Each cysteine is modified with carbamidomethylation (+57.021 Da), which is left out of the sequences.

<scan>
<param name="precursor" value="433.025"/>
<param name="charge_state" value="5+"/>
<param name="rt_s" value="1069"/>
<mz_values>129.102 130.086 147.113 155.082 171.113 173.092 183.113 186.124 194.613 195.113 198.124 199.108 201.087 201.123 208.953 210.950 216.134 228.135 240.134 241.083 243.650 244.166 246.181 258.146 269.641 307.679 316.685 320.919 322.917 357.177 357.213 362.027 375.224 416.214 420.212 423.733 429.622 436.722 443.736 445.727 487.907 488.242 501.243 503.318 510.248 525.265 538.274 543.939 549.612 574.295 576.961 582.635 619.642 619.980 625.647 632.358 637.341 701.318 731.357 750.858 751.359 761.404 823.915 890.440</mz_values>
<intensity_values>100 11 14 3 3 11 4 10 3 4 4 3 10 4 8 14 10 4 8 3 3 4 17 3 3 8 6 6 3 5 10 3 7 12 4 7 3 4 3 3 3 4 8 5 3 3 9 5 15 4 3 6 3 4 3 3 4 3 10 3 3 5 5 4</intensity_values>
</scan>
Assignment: SKAEVGKGEQKEEEEKEVK, 0.99
Elemental formula: C90H153N25O36; Calculated monoisotopic mass: 2160.0910 Da; Matched intensity: 72%; Bonds covered: 15 of 18; Organism: Homo sapiens; Precursor neutral mass: 2160.089 Da; Order not fixed by the main ion series: S1-K2, G6-K7, G8-E9
Peak assignments: 147.113 (y1) | 246.181 (y2) | 375.224 (y3) | 503.318 (y4) | 632.358 (y5) | 316.685 (y5^2) | 761.404 (y6) | 890.440 (y7) | 445.727 (y7^2) | 510.248 (y8^2) | 574.295 (y9^2) | 731.357 (y12^2) | 487.907 (y12^3) | 823.915 (y14^2) | 549.612 (y14^3) | 582.635 (y15^3) | 625.647 (y16^3) | 216.134 (b2) | 416.214 (b4) | 258.146 (b5^2) | 443.736 (b9^2) | 129.102 (y1-H2O) | 130.086 (y1-NH3) | 357.213 (y3-H2O) | 243.650 (y4-NH3^2) | 307.679 (y5-H2O^2) | 436.722 (y7-H2O^2) | 501.243 (y8-H2O^2) | 198.124 (b2-H2O) | 199.108 (b2-NH3) | 429.622 (precursor-NH3^5) | 173.092 (AE-CO internal) | 186.124 (GK internal) | 201.087 (AE internal) | 357.177 (AEVG internal) | 488.242 (y12^3 13C)

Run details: Organism of origin: Homo sapiens. Recorded for this sample: clinical group: histologically normal; time: adult; material: spinal cord; extract: basic reversed-phase peptide fractionation; method: basic reversed-phase fractionation, LTQ Orbitrap Elite; fraction: 14. Proteolytic enzyme: trypsin. For these spectra the fragmentation method was HCD.